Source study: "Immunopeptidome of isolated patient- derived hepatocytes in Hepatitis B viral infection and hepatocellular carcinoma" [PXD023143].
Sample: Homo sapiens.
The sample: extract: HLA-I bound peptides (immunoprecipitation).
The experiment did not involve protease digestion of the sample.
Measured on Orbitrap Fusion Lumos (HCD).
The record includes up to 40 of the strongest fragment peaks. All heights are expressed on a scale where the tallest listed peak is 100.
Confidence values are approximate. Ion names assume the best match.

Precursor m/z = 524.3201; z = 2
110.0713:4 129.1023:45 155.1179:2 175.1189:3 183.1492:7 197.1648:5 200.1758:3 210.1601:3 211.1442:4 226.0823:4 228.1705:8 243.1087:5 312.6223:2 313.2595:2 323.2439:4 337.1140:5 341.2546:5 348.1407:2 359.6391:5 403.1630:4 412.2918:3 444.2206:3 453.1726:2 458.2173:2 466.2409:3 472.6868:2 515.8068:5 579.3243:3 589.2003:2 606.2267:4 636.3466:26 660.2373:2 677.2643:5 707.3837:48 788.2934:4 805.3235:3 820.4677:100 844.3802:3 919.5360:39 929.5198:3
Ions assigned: y1 175.1189 | a2 200.1758 | b2-H2O 210.1601 | b2-NH3 211.1442 | b2 228.1705 | a3 313.2595 | b3-H2O 323.2439 | b3 341.2546 | b4 412.2918 | y3 466.2409 | precursor-NH3^2+ 515.8068 | y4 579.3243 | y5 636.3466 | y6 707.3837 | y7 820.4677 | y8 919.5360
Rank 1: KVIAGLYQR
Probability: 99%
Modified residues: none
Backbone bonds with an ion: 7 of 8
Protein match: DNA-dependent protein kinase catalytic subunit (PRKDC, P78527)
Species: Homo sapiens
Observed mass: 1046.626 Da
Residues whose order the peaks leave open: Y7-Q8